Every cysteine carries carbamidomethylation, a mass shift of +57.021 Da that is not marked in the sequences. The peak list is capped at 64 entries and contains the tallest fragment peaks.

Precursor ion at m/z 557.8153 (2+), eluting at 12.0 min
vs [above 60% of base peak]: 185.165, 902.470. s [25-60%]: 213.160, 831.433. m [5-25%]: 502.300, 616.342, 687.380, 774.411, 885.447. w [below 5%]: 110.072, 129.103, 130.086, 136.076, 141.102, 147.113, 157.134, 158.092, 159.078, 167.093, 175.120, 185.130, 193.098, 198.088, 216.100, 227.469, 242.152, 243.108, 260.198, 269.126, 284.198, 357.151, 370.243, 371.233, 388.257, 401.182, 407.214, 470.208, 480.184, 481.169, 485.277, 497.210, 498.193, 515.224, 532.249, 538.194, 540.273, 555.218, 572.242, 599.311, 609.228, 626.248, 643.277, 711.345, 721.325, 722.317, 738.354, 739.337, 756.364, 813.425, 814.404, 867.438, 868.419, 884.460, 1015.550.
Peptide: VIAGSANNQLK, probability 99%
PTMs: none
Molecular formula: C47H83N15O16
Theoretical neutral mass: 1113.6142 Da
Mass error: +1.6 ppm
Explained intensity: 84%
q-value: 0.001
Fragment matches: 129.103 = y1-H2O, 130.086 = y1-NH3, 147.113 = y1, 157.134 = internal-IA-CO, 159.078 = internal-SA, 185.130 = internal-IA, 185.165 = a2, 198.088 = internal-AGS-H2O, 213.160 = b2, 216.100 = internal-AGS, 242.152 = internal-QL, 243.108 = internal-NQ, 260.198 = y2, 284.198 = b3, 357.151 = internal-NNQ, 370.243 = y3-H2O, 371.233 = y3-NH3, 388.257 = y3, 407.214 = y8-H2O 2+, 485.277 = y4-NH3, 502.300 = y4, 599.311 = y5-NH3, 616.342 = y5, 687.380 = y6, 774.411 = y7, 813.425 = y8-H2O, 814.404 = y8-NH3, 831.433 = y8, 884.460 = y9-H2O, 885.447 = y9-NH3, 902.470 = y9, 1015.550 = y10

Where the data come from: Protease: trypsin. Spectra were recorded on Q Exactive HF using HCD fragmentation.